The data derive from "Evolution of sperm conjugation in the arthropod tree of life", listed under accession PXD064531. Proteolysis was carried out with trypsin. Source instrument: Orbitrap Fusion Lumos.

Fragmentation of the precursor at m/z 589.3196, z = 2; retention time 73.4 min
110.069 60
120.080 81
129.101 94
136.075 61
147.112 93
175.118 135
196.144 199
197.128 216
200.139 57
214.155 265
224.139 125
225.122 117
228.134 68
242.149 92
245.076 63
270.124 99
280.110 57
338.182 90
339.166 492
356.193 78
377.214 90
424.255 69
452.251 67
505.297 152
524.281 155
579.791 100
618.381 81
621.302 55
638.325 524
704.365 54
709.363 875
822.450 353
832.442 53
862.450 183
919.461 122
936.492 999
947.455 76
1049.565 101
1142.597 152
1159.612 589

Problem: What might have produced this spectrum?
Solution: QLNLANFTTR
Confidence: 99%

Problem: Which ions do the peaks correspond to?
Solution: [(175.118, "y_1 +R"), (377.214, "y_3 +TT"), (524.281, "y_4 +F"), (638.325, "y_5 +N"), (709.363, "y_6 +A"), (822.450, "y_7 +L"), (936.492, "y_8 +N"), (1049.565, "y_9 +L"), (242.149, "b_2 +QL"), (356.193, "b_3 +N"), (621.302, "y_5-NH3"), (919.461, "y_8-NH3"), (224.139, "b_2-H2O"), (225.122, "b_2-NH3"), (338.182, "b_3-H2O"), (339.166, "b_3-NH3"), (452.251, "b_4-NH3"), (214.155, "a_2"), (200.139, "internal LN-CO"), (228.134, "internal LN"), (120.080, "imm. F")]

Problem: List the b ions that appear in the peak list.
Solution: b2 and b3.

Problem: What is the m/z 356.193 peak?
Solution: m/z 356.193 is due to b_3, that is, the first 3 residues (QLN), charge 1+.